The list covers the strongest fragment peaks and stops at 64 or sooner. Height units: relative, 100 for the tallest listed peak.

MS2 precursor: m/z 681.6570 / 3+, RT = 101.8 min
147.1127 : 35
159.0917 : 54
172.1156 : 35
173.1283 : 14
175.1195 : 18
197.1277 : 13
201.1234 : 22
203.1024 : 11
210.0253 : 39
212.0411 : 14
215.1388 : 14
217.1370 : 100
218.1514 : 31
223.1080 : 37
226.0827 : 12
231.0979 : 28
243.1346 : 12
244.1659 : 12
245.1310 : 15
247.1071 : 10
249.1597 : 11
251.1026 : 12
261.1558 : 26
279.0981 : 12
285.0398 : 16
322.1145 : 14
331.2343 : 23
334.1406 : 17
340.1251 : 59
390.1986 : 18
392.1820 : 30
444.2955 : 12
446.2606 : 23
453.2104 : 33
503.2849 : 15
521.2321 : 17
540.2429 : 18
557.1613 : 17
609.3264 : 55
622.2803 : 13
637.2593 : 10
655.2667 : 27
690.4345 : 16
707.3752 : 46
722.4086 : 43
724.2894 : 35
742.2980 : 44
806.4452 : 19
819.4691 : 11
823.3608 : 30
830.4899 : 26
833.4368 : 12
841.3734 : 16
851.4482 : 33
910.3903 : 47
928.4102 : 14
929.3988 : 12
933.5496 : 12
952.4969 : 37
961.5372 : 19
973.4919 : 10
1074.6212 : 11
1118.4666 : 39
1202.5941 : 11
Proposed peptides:
#1 SDHLSDSVSYTEIYDIAK [0.99]
Chemical formula: C89H135N21O34
Monoisotopic mass: 2041.9480 Da
Precursor error: +0.6 ppm
Share of listed intensity explained: 54%
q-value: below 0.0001
Taxon: Glycine max
Peaks accounted for: y(1) = 147.1127; y(2) = 218.1514; y(3) = 331.2343; y(4) = 446.2606; y(5) = 609.3264; y(6) = 722.4086; y(7) = 851.4482; y(8) = 952.4969; y(10) = 1202.5941; b(3) = 340.1251; b(4) = 453.2104; b(5) = 540.2429; b(6) = 655.2667; b(7) = 742.2980; b(8) = 841.3734; b(9) = 928.4102; y(2)-NH3 = 201.1234; y(7)-H2O = 833.4368; b(3)-H2O = 322.1145; b(6)-H2O = 637.2593; b(7)-H2O = 724.2894; b(8)-H2O = 823.3608; b(9)-H2O = 910.3903; internal TE-CO = 203.1024; internal EI-CO = 215.1388; internal SY-CO = 223.1080; internal TE = 231.0979; internal EI = 243.1346; internal SY = 251.1026; internal YD = 279.0981; internal IYD = 392.1820

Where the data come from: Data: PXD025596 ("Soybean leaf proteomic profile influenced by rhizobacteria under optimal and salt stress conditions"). Species of origin: Glycine max. Recorded for this sample: material: leaf; setting: growth chamber, vermiculite; time: 28 days after planting. The digesting enzyme was trypsin. The spectra were recorded on Q Exactive HF.